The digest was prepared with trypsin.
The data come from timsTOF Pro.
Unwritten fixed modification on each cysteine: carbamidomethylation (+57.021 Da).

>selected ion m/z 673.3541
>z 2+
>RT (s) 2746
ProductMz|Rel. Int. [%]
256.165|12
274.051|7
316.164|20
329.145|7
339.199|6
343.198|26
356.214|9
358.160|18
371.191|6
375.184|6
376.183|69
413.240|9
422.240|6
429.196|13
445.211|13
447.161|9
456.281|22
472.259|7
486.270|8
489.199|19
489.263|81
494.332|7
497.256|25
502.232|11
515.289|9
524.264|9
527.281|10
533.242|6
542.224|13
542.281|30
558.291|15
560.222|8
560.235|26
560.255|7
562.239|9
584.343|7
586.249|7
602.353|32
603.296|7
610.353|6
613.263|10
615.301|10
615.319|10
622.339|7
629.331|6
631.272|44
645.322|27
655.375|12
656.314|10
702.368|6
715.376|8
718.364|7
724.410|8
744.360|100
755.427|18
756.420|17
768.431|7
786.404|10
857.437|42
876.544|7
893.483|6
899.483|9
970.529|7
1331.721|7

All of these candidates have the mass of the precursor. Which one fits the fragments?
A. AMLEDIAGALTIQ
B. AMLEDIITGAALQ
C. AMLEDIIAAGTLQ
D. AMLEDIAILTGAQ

(D)
The matched b and y ions number 5 for A, 4 for B, 6 for C and 9 for D.

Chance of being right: 0.95
Annotated peaks: 316.164 b3, 343.198 internal LTGA, 358.160 internal LED, 376.183 y4, 413.240 internal DIAI, 429.196 internal EDIA, 445.211 b4, 489.199 internal MLED, 489.263 y5, 542.224 b5-H2O, 560.235 b5, 584.343 y6-H2O, 602.353 y6, 655.375 y7-H2O, 744.360 b7, 857.437 b8, 970.529 b9